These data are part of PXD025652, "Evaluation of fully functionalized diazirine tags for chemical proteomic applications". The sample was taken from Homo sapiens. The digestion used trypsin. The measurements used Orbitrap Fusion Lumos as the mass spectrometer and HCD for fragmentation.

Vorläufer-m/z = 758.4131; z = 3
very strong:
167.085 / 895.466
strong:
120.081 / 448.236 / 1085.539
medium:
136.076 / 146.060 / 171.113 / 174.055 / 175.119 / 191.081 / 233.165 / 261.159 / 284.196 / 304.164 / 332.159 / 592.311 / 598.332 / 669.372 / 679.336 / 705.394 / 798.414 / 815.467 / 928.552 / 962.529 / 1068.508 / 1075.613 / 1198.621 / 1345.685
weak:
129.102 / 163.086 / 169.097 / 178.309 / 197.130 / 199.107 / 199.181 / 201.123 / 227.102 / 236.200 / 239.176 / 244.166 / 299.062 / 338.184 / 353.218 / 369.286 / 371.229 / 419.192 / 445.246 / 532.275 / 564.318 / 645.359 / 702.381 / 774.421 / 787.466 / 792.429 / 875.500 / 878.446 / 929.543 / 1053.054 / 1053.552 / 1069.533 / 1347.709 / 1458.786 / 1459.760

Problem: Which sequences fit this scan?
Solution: LGLISPAYLFLW(+3.99)PEAFLYR
How sure: very likely

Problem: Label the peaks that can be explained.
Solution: 175.119 y1, 338.184 y2, 598.332 y4, 669.372 y5, 798.414 y6, 895.466 y7, 448.236 y7^2, 1085.539 y8, 1198.621 y9, 1345.685 y10, 1458.786 y11, 171.113 b2, 284.196 b3, 815.467 b8, 928.552 b9, 1075.613 b10, 878.446 y7-NH3, 1068.508 y8-NH3, 787.466 a8, 169.097 int. PA, 199.107 int. PE-CO, 201.123 int. IS, 227.102 int. PE, 233.165 int. LF-CO, 261.159 int. LF, 304.164 int. LW(+3.99), 332.159 int. PAY, 371.229 int. GLIS, 419.192 int. SPAY, 445.246 int. PAYL, 564.318 int. LFLW(+3.99), 592.311 int. PAYLF, 705.394 int. PAYLFL, 120.081 immonium F, 136.076 immonium Y